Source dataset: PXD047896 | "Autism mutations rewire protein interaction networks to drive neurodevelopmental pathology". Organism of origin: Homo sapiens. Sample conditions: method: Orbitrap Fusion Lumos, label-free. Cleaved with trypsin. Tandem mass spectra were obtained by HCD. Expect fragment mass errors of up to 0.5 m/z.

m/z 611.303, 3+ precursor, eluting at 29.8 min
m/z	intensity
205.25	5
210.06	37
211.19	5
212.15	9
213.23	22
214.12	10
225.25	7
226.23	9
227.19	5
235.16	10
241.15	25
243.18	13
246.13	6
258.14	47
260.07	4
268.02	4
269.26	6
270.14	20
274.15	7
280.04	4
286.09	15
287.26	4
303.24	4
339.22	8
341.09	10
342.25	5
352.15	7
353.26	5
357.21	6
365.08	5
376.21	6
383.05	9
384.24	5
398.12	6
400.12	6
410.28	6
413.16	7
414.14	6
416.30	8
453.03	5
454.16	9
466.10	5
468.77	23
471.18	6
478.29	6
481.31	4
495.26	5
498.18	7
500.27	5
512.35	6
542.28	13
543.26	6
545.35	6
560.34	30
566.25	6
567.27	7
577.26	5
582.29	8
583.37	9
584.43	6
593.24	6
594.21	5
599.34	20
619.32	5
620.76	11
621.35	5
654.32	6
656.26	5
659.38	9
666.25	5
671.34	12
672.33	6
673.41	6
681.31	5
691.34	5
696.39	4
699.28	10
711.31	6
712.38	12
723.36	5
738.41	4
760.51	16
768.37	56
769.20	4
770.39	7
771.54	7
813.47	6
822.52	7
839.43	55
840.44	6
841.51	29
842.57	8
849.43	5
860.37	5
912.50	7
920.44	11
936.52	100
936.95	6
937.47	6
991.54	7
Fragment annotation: y2 at 303.24, y3 at 416.30, y4 at 545.35, y6 at 760.51, y7 at 920.44, y8 at 991.54, y12^2 at 738.41, b3 at 357.21, b5 at 599.34, b6 at 712.38, b7 at 841.51, b8 at 912.50, y2-NH3 at 286.09, b2-H2O at 210.06, b3-H2O at 339.22, b5-NH3 at 582.29, b7 isotope at 842.57
Likeliest peptide: ARELELEAC[Carbamidomethyl]SQELQR (near certain)
PTMs: carbamidomethylation on C9; Chemical formula: C74H126N24O28S; Theoretical neutral mass: 1830.8894 Da; Explained intensity: 19%; Backbone bonds with an ion: 9 of 14; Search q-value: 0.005; From protein: Leucine zipper putative tumor suppressor 2 (LZTS2, Q9BRK4); Position in protein: 501-515; Measured neutral mass: 1830.887 Da; Residues whose order the peaks leave open: A1-E3, L4-E5, S10-Q11, Q14-R15